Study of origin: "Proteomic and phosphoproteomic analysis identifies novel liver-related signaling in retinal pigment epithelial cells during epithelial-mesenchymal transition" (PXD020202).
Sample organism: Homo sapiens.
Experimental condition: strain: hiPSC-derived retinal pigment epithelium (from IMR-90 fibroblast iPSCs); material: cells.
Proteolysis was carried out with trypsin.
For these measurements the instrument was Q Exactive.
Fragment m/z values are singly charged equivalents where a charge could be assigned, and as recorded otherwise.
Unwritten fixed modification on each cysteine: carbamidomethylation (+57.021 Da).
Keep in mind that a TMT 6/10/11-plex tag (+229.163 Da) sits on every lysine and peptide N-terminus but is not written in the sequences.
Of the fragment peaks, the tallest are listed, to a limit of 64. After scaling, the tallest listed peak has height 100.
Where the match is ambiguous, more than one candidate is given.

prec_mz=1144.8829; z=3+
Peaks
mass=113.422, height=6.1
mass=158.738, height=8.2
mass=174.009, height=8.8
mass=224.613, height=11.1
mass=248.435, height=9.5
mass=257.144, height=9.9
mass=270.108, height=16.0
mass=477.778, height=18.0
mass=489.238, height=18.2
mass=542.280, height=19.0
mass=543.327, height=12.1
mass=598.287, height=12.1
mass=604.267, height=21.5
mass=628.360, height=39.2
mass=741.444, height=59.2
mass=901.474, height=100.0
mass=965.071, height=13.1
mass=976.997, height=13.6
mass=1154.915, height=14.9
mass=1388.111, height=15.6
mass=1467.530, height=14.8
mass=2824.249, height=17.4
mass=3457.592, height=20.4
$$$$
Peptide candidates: {"AAAANLCPGDVILAIDGFGTESM[+15.9949]THADAQDR": "60%"}
Matched peaks:
- 489.238: y4
- 604.267: y5
- 628.360: b5
- 741.444: b6
- 901.474: b7
- 270.108: internal-PGD